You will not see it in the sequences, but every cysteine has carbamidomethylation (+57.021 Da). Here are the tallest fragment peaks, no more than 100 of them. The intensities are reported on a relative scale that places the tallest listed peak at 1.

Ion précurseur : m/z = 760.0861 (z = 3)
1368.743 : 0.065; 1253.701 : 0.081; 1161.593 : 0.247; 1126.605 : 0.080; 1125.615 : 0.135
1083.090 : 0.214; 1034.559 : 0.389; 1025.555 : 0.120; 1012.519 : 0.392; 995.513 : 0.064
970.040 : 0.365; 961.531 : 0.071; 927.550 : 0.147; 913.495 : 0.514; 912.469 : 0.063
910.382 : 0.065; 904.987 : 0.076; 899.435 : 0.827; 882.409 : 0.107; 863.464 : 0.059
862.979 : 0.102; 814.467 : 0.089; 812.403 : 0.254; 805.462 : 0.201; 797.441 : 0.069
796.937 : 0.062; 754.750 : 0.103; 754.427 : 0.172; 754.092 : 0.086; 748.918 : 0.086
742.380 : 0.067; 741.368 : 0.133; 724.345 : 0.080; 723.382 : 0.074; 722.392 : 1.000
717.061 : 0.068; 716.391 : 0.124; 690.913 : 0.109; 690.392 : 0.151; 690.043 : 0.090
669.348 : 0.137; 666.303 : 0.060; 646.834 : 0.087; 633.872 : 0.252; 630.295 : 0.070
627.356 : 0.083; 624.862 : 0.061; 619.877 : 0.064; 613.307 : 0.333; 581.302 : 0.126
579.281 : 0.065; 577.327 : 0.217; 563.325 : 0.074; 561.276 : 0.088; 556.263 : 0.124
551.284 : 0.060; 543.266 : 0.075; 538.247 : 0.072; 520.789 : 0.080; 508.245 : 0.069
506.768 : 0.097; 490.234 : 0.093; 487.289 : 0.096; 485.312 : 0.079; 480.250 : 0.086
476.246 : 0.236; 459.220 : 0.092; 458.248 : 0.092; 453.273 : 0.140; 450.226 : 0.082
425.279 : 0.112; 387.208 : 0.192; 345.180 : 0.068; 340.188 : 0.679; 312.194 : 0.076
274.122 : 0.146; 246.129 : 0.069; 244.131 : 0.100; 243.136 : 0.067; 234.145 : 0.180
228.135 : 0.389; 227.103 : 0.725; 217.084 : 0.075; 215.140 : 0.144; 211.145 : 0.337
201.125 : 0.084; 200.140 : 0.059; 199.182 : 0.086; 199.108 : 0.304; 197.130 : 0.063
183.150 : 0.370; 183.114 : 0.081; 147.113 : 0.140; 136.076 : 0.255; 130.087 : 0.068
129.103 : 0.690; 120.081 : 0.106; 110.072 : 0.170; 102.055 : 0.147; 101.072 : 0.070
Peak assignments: 101.072: immonium Q | 102.055: immonium E | 110.072: immonium H | 129.103: y1-18 | 130.087: y1-17 | 147.113: y1 | 183.114: internal IS-18 | 183.150: a2 | 197.130: internal IT-18 | 199.108: internal PE-28 | 201.125: internal IS | 211.145: b2 | 215.140: internal IT | 217.084: internal TD | 227.103: internal PE | 234.145: y2 | 243.136: internal EI | 244.131: internal KD | 312.194: a3 | 340.188: b3 | 345.180: y3-17 | 425.279: a4 | 450.226: y8^2 | 453.273: b4 | 459.220: y4-17 | 476.246: y4 | 485.312: internal LKDK | 506.768: y9^2 | 556.263: internal PEITD | 577.327: b10^2 | 613.307: y5 | 624.862: b11-18^2 | 627.356: y11^2 | 633.872: b11^2 | 669.348: b6 | 690.043: y18^3 | 722.392: y19^3 | 724.345: y6-17 | 741.368: y6 | 748.918: y13^2 | 754.092: prec-18^3 | 754.427: prec-18^3 iso1 | 796.937: y14-17^2 | 797.441: y14-17^2 iso1 | 805.462: y14^2 | 812.403: y7 | 862.979: y15^2 | 882.409: y8-17 | 899.435: y8 | 904.987: y16-17^2 | 913.495: y16^2 | 961.531: y17-17^2 | 970.040: y17^2 | 1012.519: y9 | 1025.555: b9 | 1034.559: y18^2 | 1083.090: y19^2 | 1125.615: y10 | 1253.701: y11 | 1368.743: y12
Best hit: LPEITDLKDKLISAQHNQSK, probability 99%
Molecular formula: C99H168N28O33
Calculated mass: 2277.2329 Da
Mass error: +1.6 ppm
Intensity explained: 75%
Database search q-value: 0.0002
Order taken from the database: N17-Q18

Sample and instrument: The peptides result from digestion with trypsin. These spectra were measured on Q Exactive Plus.